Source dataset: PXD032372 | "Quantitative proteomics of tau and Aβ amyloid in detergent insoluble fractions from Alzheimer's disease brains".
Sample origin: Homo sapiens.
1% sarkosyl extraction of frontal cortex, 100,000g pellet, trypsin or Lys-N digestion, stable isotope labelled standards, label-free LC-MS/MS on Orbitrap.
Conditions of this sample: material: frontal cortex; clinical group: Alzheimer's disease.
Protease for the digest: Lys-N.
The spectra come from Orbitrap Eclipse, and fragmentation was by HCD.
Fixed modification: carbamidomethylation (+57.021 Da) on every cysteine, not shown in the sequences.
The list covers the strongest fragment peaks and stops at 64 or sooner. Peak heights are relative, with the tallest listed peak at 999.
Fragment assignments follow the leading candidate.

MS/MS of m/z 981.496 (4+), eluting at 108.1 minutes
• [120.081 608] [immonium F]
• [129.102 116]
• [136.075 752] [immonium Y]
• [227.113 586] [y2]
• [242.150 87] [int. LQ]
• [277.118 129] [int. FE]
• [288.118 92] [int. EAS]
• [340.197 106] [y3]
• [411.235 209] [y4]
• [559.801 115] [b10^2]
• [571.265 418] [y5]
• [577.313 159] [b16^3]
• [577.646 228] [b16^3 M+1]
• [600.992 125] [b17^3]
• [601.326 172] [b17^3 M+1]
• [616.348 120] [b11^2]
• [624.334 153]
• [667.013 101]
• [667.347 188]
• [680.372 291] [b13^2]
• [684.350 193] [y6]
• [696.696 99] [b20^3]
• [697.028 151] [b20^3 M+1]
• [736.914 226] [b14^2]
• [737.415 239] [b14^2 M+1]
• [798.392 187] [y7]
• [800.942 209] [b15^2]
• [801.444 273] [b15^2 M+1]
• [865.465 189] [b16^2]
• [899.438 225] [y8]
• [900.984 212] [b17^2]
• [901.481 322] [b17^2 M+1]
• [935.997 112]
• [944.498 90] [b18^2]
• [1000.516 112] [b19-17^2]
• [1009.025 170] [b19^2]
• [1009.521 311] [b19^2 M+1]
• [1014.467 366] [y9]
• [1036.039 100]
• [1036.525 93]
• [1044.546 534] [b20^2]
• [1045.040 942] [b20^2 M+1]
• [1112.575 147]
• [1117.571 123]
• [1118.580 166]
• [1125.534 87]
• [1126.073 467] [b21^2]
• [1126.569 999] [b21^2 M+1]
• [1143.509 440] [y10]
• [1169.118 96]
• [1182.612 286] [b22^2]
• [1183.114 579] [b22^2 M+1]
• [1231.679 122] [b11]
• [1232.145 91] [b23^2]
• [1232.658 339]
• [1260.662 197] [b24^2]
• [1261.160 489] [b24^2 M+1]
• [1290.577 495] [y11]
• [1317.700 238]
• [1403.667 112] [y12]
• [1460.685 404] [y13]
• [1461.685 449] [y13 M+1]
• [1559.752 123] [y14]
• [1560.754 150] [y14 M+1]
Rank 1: KTDLRFQSAAIGALQEASEAYLVGLFEDTNLCAIHA 0.99
Formula: C173H272N46O56S
Intensity explained: 88%
Cleavages seen: 24 of 35
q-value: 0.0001
Protein match: Histone H3.3 (H3-3A, P84243)
Location: 80-115
Protein's organism: Homo sapiens
Neutral mass: 3921.955 Da
Order not shown by the fragments: K1-A10, G12-A13, H35-A36